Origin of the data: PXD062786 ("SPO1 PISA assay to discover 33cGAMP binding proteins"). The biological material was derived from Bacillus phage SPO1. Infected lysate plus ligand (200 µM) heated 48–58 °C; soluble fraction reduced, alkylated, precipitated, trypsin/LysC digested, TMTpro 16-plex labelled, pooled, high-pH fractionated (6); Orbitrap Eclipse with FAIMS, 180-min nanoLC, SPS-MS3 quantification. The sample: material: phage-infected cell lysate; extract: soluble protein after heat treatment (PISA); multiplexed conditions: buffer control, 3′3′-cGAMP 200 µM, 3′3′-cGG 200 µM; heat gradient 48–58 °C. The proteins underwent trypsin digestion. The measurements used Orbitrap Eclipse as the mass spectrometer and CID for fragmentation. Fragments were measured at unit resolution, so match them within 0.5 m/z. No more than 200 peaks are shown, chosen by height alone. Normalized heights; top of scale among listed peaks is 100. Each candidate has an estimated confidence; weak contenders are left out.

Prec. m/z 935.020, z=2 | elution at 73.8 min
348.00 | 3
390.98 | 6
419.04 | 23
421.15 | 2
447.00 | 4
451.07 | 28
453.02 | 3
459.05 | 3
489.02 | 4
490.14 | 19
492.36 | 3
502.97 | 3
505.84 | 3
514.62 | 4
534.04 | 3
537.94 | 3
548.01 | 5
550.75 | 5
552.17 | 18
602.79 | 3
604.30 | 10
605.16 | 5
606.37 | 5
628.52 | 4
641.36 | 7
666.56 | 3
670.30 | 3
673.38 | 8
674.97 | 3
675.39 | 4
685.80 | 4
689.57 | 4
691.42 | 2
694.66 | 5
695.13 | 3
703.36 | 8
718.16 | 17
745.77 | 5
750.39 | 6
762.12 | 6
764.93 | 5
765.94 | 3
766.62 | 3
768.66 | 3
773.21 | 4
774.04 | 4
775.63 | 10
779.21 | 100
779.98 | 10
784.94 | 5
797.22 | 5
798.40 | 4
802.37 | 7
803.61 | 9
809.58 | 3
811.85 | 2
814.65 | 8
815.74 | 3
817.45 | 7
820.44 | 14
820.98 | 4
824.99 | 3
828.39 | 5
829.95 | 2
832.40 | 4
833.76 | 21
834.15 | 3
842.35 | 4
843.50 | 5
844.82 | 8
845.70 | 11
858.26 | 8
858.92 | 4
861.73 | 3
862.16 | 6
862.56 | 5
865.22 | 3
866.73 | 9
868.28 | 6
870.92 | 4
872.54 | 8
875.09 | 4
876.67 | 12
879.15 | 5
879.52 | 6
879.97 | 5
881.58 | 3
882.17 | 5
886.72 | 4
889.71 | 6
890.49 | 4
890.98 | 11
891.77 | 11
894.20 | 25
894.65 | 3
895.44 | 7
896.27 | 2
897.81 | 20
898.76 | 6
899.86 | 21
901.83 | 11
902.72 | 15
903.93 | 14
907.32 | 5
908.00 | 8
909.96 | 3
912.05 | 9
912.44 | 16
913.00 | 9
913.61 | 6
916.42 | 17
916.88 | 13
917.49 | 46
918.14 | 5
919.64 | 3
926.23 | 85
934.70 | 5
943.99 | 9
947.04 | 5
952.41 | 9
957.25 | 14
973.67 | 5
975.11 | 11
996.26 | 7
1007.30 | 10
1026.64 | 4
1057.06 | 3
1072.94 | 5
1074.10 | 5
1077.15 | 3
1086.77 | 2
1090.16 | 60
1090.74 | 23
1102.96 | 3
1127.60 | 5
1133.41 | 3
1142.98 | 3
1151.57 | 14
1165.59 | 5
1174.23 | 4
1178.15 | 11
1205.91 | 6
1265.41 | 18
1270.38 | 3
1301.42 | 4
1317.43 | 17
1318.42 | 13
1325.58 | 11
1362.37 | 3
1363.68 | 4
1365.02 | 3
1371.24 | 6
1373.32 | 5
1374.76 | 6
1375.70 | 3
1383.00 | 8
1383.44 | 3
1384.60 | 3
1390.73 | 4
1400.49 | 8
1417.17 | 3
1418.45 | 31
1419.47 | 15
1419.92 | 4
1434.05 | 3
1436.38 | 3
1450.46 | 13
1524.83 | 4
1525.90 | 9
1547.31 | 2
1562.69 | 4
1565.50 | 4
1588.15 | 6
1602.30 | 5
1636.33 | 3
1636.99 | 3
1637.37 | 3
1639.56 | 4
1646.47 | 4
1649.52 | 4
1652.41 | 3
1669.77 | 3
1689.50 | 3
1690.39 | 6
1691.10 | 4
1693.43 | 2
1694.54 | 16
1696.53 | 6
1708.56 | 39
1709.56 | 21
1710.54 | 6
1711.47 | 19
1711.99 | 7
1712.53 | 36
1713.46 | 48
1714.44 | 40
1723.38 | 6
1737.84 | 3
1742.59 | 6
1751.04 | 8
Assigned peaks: 779.21 y4, 1090.16 b8, 1418.45 b11, 451.07 y1, 894.20 y5, 419.04 b1, 490.14 b2, 552.17 y2, 1265.41 y9, 718.16 b4, 1317.43 b10, 1419.47 b11+i, 1151.57 y8, 957.25 b7-H2O, 1318.42 b10+i, 1450.46 y11, 975.11 b7, 604.30 b3, 1007.30 y6, 1400.49 b11-H2O, 862.16 b6, 390.98 a1, 605.16 b3+i, 1133.41 y8-H2O
ID: (+304.21)-NANNGSIDNLTK(+304.21), probability 99%
Mods: a TMTpro tag on the N-terminus and a TMTpro tag on K12; Calculated mass: 1868.0249 Da; Bond coverage: 9 of 11; Measured neutral mass: 1868.025 Da; Peptide ends: one end was not made by the enzyme; Order taken from the database: G5-S6, N9-L10